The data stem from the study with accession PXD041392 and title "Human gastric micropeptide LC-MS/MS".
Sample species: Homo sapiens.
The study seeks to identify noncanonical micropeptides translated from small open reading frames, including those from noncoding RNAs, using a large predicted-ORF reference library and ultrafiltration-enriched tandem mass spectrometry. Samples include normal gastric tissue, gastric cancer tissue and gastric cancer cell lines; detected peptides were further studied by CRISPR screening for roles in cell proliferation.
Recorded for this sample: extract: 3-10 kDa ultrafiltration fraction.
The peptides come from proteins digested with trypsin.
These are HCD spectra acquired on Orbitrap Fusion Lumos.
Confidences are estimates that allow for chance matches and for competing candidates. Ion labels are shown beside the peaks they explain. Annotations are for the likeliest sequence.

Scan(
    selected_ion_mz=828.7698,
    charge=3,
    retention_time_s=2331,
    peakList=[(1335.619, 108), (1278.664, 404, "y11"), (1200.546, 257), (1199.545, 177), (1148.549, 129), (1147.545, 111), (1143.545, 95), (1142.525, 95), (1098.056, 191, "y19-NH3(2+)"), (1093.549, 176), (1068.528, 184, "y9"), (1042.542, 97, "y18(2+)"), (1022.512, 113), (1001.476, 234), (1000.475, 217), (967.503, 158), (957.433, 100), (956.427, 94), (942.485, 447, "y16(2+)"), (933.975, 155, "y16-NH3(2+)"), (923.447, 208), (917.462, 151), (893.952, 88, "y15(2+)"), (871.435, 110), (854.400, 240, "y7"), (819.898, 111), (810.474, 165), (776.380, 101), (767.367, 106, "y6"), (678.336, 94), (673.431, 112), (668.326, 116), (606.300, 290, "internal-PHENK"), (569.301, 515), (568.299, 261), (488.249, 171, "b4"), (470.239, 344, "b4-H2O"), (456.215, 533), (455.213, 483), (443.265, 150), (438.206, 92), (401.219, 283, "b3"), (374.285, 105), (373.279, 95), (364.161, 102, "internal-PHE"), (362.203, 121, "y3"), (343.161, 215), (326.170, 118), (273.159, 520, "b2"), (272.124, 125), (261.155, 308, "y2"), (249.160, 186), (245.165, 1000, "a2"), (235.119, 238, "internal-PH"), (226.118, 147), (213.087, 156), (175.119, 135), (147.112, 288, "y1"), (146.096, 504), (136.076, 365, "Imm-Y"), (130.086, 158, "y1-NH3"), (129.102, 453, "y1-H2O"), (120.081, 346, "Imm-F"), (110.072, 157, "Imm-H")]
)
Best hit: (+26.02)-VFQSLPHENKPLTLSNYQTNK (prob. 85%) / none of these (prob. 15%)
Modified residues: an acetaldehyde adduct on the N-terminus; Error: +2.7 ppm; Intensity explained: 50%; Bonds covered: 12 of 20; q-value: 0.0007; Species: Homo sapiens; Observed mass: 2483.288 Da; Stretches of unproven order: V1-F2, H7-K10, P11-L12, T13-L14, N16-Q18